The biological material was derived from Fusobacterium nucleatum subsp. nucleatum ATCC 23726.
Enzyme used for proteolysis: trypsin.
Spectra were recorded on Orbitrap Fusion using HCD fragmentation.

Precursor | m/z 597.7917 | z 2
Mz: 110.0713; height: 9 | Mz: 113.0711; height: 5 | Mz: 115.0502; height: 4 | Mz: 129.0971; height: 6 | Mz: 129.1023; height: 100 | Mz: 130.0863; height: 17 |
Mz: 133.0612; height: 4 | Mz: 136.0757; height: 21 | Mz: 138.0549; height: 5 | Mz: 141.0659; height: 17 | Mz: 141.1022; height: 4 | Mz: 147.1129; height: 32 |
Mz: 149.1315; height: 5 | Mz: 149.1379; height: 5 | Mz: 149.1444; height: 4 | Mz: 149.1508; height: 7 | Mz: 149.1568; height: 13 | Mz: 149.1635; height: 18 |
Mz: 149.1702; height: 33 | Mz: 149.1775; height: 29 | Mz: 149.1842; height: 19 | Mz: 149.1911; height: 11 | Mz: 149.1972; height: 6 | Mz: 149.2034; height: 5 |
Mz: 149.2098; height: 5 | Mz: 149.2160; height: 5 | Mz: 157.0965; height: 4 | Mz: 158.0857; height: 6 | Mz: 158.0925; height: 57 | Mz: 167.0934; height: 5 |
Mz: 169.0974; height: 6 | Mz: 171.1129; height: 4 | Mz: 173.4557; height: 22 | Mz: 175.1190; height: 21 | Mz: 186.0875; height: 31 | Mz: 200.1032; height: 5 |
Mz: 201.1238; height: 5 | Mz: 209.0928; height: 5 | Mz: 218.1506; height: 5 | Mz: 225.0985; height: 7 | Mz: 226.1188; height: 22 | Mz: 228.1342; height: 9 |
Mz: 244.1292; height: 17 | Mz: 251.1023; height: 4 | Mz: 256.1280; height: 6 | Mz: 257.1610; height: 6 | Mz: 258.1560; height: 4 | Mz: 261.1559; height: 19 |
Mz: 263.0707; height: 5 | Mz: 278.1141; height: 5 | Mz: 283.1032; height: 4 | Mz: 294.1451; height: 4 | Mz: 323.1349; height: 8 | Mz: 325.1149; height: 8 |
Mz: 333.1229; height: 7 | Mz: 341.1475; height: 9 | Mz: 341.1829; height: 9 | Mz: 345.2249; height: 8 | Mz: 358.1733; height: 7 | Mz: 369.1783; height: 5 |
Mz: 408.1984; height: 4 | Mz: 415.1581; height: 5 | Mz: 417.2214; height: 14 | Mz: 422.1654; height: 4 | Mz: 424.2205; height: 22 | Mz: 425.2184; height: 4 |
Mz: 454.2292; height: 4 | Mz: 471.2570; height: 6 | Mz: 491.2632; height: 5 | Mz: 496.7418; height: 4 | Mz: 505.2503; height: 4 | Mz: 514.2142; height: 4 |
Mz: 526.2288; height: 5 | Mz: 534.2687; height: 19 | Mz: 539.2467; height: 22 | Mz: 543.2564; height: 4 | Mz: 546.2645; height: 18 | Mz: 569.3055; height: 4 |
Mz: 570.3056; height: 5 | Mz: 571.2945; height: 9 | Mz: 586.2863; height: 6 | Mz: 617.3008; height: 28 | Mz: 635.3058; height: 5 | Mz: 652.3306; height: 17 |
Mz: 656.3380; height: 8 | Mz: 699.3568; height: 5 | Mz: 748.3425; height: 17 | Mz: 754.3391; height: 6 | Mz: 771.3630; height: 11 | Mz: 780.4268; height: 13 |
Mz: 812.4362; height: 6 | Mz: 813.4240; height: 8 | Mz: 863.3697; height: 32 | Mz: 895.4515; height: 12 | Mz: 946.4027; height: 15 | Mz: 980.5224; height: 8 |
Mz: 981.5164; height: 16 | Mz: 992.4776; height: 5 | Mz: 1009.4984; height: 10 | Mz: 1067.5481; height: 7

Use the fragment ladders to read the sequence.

Precursor (2+) at m/z 597.7917: neutral mass 1193.569 Da.

We read the y series from the C-terminus, starting from water plus a proton (19.018):
y1 147.1129: +128.0951 = K
y2 261.1559: +114.0430 = N
y3 424.2205: +163.0646 = Y
y4 539.2467: +115.0262 = D
y5 652.3306: +113.0839 = L/I
y6 780.4268: +128.0962 = K
y7 895.4515: +115.0247 = D
y8 1009.4984: +114.0469 = N
Subtracting the last y ion from MH+: 185.08 = possibly A + N, or G + Q

Reading from the N-terminal end, the b series starts at a proton (1.007):
b2 186.0875: +185.0802 = possibly A + N, or G + Q
b4 415.1581: +229.0706 = possibly D + N
b5 543.2564: +128.0983 = K
b6 656.3380: +113.0816 = L/I
b7 771.3630: +115.0250 = D
Last b -> MH+ - H2O (whole peptide): 405.20 = a stretch of undetermined residues

Partial sequence: [185.0802 Da]NDKLDYNK. L is written for L/I.

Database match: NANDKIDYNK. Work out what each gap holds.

185.0802 = NA (calculated 185.080)
Calculated mass 1193.568 Da; observed 1193.569 Da.

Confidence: secure, 99%
Labelled peaks: y1-H2O = 129.1023, y1-NH3 = 130.0863, Y immonium = 136.0757, y1 = 147.1129, a2 = 158.0925, b2 = 186.0875, y2-NH3 = 244.1292, y2 = 261.1559, b3-NH3 = 283.1032, NDK internal = 358.1733, b4 = 415.1581, y3 = 424.2205, NDKI internal = 471.2570, y8-NH3 2+ = 496.7418, y8 2+ = 505.2503, b5-NH3 = 526.2288, y4 = 539.2467, b5 = 543.2564, y5-NH3 = 635.3058, y5 = 652.3306, b6 = 656.3380, b7-NH3 = 754.3391, b7 = 771.3630, y6 = 780.4268, y7 = 895.4515, y8-NH3 = 992.4776, y8 = 1009.4984
Another precursor seems to contribute: NAM(ox)DMAENQR, charge 2, m/z 598.24; its peaks: y1 = 175.1190, b3 = 333.1229, y3 = 417.2214, y4 = 546.2645, y5 = 617.3008, y6 = 748.3425, y7 = 863.3697